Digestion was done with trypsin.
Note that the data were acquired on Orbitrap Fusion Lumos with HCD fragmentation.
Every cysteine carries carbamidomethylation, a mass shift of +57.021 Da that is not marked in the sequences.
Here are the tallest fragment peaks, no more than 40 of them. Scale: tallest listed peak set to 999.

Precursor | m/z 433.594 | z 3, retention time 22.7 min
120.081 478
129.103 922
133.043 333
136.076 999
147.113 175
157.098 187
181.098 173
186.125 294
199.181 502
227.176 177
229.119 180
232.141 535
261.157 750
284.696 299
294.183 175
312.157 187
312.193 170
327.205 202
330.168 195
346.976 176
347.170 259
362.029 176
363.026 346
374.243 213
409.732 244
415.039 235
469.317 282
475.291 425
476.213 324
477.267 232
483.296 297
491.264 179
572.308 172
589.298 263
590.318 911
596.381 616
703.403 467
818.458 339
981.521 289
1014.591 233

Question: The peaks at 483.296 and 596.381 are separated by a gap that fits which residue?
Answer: Peak-to-peak difference 113.085; matches leucine or isoleucine (L/I), residue mass 113.084.

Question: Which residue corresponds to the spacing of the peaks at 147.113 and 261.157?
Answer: A gap of 114.044 fits asparagine (N), residue mass 114.043.

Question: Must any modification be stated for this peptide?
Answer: No modification to report.

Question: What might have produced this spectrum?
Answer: {"VGKPTILDTINK": "99%"}

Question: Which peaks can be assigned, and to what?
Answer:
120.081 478 ?
129.103 922 a2
133.043 333 ?
136.076 999 ?
147.113 175 y1
157.098 187 b2
181.098 173 ?
186.125 294 ?
199.181 502 ?
227.176 177 ?
229.119 180 ?
232.141 535 ?
261.157 750 y2
284.696 299 ?
294.183 175 internal PTI-H2O
312.157 187 internal LDT-H2O
312.193 170 internal PTI
327.205 202 internal KPT
330.168 195 internal LDT
346.976 176 ?
347.170 259 ?
362.029 176 ?
363.026 346 ?
374.243 213 y3
409.732 244 ?
415.039 235 ?
469.317 282 ?
475.291 425 y4
476.213 324 ?
477.267 232 ?
483.296 297 b5
491.264 179 ?
572.308 172 y5-H2O
589.298 263 ?
590.318 911 y5
596.381 616 b6
703.403 467 y6
818.458 339 ?
981.521 289 ?
1014.591 233 y9

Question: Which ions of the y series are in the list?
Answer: y1, y2, y3, y4, y5, y6 and y9.

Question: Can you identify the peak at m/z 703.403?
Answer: The peak at m/z 703.403 is assigned to y6, which represents the last 6 residues (LDTINK), charge 1+.

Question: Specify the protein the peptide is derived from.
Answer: Histone-lysine N-methyltransferase SETD5 (SETD5, Q9C0A6), residues 244 to 255.

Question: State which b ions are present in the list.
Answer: b2, b5 and b6.